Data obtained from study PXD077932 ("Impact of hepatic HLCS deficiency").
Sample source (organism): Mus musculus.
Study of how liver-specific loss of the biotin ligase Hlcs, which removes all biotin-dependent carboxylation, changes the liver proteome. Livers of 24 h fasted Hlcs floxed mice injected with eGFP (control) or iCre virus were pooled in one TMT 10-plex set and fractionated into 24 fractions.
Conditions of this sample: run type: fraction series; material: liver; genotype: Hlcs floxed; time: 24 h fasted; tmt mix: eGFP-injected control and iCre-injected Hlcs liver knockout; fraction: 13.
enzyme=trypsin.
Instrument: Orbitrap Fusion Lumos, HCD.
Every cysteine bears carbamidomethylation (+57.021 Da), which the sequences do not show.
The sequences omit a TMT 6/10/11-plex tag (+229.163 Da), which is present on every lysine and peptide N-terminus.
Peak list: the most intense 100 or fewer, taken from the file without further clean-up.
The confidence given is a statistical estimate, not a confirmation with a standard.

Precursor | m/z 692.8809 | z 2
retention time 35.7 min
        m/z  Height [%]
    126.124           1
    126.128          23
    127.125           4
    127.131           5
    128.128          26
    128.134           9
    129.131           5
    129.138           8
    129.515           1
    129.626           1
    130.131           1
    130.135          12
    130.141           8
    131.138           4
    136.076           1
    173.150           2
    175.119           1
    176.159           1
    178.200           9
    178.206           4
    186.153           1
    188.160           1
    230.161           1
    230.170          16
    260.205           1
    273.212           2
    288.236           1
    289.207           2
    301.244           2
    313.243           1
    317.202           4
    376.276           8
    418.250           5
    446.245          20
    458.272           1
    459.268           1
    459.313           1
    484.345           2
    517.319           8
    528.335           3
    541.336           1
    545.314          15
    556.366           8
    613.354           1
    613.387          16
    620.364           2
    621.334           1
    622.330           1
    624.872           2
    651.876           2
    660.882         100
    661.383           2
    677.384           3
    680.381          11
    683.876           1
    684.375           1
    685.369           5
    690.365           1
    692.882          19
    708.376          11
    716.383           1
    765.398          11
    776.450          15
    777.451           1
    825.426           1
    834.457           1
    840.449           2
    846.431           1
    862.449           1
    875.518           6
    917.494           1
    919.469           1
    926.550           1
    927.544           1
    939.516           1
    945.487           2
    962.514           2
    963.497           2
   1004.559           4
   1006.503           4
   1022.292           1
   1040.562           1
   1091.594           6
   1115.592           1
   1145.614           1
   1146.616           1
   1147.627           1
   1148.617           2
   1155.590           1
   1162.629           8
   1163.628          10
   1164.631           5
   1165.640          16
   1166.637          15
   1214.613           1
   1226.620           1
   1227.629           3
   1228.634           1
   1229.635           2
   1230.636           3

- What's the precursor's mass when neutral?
  1383.747 Da. Working: subtract the proton mass 1.00728 from the m/z, then multiply by 2.

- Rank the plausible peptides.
  SEVYGPM(ox)K
Match confidence: confident, 99%

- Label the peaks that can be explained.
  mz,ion
126.124,reporter ion
126.128,reporter ion
127.125,reporter ion
127.131,reporter ion
128.128,reporter ion
128.134,reporter ion
129.131,reporter ion
129.138,reporter ion
130.131,reporter ion
130.135,reporter ion
130.141,reporter ion
131.138,reporter ion
136.076,imm Y
230.170,whole tag
289.207,a1
317.202,b1
376.276,y1
418.250,a2
446.245,b2
459.313,y2-64
517.319,a3
545.314,b3
556.366,y3-64
613.387,y4-64
620.364,y3
660.882,p-64^2
661.383,p-64^2 iso1
677.384,y4
680.381,a4
683.876,p-18^2
684.375,p-18^2 iso1
690.365,b4-18
692.882,p^2
708.376,b4
765.398,b5
776.450,y5-64
777.451,y5-64 iso1
834.457,a6
840.449,y5
862.449,b6
875.518,y6-64
939.516,y6
945.487,b7-64
1004.559,y7-64

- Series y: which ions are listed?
  y1, y3, y4, y5 and y6.